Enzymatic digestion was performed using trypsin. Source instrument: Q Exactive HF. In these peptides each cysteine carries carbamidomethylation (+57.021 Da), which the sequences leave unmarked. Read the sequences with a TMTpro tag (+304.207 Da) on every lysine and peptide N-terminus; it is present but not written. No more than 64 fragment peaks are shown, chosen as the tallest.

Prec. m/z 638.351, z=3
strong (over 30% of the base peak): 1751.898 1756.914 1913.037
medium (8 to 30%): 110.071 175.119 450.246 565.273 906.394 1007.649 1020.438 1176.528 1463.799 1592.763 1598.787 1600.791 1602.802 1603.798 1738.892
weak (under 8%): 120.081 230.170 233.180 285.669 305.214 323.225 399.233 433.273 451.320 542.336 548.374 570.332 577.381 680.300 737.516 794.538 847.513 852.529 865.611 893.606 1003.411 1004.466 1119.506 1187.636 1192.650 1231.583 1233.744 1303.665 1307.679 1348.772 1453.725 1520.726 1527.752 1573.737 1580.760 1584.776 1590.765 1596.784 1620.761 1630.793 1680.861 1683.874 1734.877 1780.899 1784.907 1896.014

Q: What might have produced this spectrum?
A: KGVNPEDDFQR - very strong, 99%

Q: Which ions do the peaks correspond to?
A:
precursor+ 1913.037
y3+ 450.246
y4+ 565.273
y7+ 906.394
b8+ 1463.799
b4+ 1007.649
y10+ 1176.528
y1+ 175.119
y8+ 1020.438
y5+ 680.300
b7+ 1348.772
Imm-F 120.081
b3+ 893.606
a3+ 865.611
whole tag 305.214
b2+ 794.538
y8-NH3+ 1003.411
b1+ 737.516
b6+ 1233.744
y9+ 1119.506

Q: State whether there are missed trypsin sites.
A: After K1; 1 in total.

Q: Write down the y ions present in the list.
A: y1, y3, y4, y5, y7, y8, y9 and y10.

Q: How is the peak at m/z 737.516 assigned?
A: m/z 737.516 represents b1+, namely the first residue (K), charge 1+.